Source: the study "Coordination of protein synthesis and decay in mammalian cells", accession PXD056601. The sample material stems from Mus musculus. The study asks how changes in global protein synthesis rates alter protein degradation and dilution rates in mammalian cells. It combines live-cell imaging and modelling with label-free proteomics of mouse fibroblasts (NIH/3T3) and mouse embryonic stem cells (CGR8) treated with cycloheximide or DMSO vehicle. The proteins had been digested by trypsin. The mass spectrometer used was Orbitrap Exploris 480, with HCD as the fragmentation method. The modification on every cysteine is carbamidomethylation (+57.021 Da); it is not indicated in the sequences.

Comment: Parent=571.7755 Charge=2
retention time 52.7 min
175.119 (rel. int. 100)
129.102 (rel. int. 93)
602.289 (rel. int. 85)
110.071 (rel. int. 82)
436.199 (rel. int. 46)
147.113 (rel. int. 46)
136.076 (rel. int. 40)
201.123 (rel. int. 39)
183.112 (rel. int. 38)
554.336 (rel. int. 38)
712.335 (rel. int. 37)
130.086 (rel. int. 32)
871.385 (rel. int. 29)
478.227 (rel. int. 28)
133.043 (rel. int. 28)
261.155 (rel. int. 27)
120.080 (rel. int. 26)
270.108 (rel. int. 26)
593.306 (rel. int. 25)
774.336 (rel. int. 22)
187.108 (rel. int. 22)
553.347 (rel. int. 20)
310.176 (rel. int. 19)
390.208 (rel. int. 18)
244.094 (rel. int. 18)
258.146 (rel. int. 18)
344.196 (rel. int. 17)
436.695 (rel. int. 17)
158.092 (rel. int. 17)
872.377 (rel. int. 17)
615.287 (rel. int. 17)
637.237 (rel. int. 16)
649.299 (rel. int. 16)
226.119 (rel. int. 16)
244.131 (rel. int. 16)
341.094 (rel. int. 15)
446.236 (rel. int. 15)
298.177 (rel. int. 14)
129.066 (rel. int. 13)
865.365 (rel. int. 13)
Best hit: ISAPGDPDSAGR
Assignment confidence: 0.99
Modifications: none | Chemical formula: C46H75N15O19 | Explained intensity: 36% | Backbone bonds with an ion: 6 of 11 | Source protein: Transmembrane protein with metallophosphoesterase domain (Tmppe, D3Z286) | Residues whose order the peaks leave open: I1-S2, G5-D6, P7-D8, S9-G11
Matched peaks: 175.119 y1+, 602.289 y6+, 436.199 y9++, 201.123 b2+, 183.112 b2-H2O+, 871.385 y9+, 270.108 int(PGD), 774.336 y8+, 390.208 y4+, 158.092 y1-NH3+, 226.119 int(APG)